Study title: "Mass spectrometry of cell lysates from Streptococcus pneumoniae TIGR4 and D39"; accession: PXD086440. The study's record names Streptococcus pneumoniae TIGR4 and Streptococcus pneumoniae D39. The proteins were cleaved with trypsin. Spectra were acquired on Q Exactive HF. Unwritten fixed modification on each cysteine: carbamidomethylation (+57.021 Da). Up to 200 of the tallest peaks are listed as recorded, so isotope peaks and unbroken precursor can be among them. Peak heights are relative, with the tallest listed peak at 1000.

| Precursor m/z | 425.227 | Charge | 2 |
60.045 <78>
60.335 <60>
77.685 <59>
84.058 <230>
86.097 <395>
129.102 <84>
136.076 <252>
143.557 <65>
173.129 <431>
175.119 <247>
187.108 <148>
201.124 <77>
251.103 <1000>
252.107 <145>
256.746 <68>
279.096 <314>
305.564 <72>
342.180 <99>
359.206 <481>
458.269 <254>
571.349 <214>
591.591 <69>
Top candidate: DYLVPSR
Match confidence: 98%
Not ruled out: nothing close
Modifications: none | Molecular formula: C38H60N10O12 | Explained intensity: 72% | Backbone bonds with an ion: 4 of 6 | From protein: Aspartate--tRNA ligase (aspS, Q04I59) | Residues: 178-184 | Precursor neutral mass: 848.439 Da
Peak assignments: [(175.119, "y1+"), (359.206, "y3+"), (458.269, "y4+"), (571.349, "y5+"), (279.096, "b2+"), (342.180, "y3-NH3+"), (251.103, "a2+"), (60.045, "imm. S"), (86.097, "imm. L/I"), (136.076, "imm. Y"), (252.107, "a2+ M+1")]